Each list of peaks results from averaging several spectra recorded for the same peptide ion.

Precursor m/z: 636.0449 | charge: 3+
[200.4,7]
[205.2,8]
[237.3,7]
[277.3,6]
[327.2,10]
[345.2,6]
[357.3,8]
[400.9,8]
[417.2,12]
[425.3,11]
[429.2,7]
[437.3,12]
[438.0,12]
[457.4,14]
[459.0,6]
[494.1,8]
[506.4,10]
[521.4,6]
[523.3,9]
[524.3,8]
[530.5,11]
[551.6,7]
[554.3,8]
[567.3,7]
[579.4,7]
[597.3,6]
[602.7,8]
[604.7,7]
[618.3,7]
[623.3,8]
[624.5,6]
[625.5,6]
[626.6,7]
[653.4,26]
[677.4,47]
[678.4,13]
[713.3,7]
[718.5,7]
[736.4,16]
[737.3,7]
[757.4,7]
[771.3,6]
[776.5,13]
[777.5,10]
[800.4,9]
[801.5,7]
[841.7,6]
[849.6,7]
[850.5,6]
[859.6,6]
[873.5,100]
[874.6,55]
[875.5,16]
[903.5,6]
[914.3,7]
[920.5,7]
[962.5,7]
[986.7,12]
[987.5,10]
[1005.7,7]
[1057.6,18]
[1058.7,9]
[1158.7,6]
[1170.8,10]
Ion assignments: 417.2: y(3) +LER, 530.5: y(4) +L, 677.4: y(5) +F, 776.5: y(6) +V, 873.5: y(7) +P, 437.3: y(7) 2+, 986.7: y(8) +L, 494.1: y(8) 2+, 1057.6: y(9) +A, 1170.8: y(10) +L, 623.3: b(6), 736.4: b(7) +I, 849.6: b(8) +L, 425.3: b(8) 2+, 920.5: b(9) +A, 718.5: b(7)-H2O, 678.4: y(5) M+1, 737.3: b(7) M+1, 874.6: y(7) M+1, 1058.7: y(9) M+1
Match: TAFGFVILALPVFLLER
How sure: 99%
Modified residues: none | Intensity explained: 51% | Bonds covered: 9 of 16 | Residues the ladder does not order: T1-V6, L15-R17

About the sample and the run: Species of origin: Escherichia coli. Fragmentation used: HCD. Fragment masses are of low resolution, good to about 0.5 m/z.